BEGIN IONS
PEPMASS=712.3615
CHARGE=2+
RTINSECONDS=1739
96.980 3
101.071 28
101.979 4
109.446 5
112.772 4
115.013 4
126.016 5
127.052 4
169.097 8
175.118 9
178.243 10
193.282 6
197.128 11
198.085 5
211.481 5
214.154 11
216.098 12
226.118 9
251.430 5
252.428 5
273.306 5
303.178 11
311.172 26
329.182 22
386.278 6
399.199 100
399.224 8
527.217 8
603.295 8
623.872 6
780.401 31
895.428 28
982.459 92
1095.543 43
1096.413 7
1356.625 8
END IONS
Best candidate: LSQISDTNYVQR
Match confidence: almost certain
Elemental formula: C60H98N18O22; Share of listed intensity explained: 56%; Stretches of unproven order: L1-Q3, T7-V10
Explained peaks:
101.071: imm. Q
175.118: y1
198.085: internal-SQ-H2O
216.098: internal-SQ
303.178: y2
311.172: b3-H2O
329.182: b3
603.295: y10-H2O^2+
780.401: y6
895.428: y7
982.459: y8
1095.543: y9

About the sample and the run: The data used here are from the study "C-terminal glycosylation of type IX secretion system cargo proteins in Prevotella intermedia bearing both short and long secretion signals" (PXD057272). Derived from Prevotella intermedia ATCC 25611 = DSM 20706. Protease for the digest: trypsin. The mass spectrometer used for acquisition was Orbitrap Fusion Lumos.